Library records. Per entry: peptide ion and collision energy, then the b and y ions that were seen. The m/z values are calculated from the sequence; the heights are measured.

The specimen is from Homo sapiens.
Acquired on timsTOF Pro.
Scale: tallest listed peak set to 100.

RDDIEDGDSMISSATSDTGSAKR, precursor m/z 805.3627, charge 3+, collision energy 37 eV
-----
461.28;45 [y4]
502.20;81 [b9^2]
518.30;65 [y5]
567.72;56 [b10^2]
584.28;66 [y12^2]
619.35;24 [y6]
706.35;76 [y14^2]
734.38;46 [y7]
744.32;71 [b6]
749.86;89 [y15^2]
807.38;77 [y16^2]
821.41;55 [y8]
916.36;63 [b8]
922.46;95 [y9]
993.50;51 [y10]
1003.40;86 [b9]
1080.53;32 [y11]
1134.44;100 [b10]
1167.56;26 [y12]
-----

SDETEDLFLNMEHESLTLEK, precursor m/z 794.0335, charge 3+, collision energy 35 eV
-----
608.80;78 [y10^2]
665.82;80 [y11^2]
722.36;20 [y12^2]
795.90;100 [y13^2]
819.45;34 [y7]
909.95;37 [y15^2]
974.47;49 [y16^2]
1089.52;53 [y18^2]
-----

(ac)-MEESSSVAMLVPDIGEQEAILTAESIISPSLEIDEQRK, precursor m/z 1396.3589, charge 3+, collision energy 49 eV
-----
560.32;88 [y4]
792.31;67 [b7]
1107.47;42 [b10]
1206.54;95 [b11]
1491.27;100 [y27^2]
-----

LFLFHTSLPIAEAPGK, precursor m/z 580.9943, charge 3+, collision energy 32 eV
-----
301.19;100 [y3]
372.22;41 [y4]
374.24;35 [b3]
391.72;39 [y8^2]
423.73;4 [b7^2]
480.27;46 [b8^2]
501.27;35 [y5]
572.30;77 [y6]
658.37;33 [b5]
684.37;5 [y13^2]
685.38;39 [b12^2]
685.39;44 [y7]
740.91;36 [y14^2]
759.42;17 [b6]
782.44;16 [y8]
814.45;24 [y15^2]
846.45;31 [b7]
895.52;38 [y9]
959.53;25 [b8]
982.56;12 [y10]
1056.59;35 [b9]
1083.60;23 [y11]
-----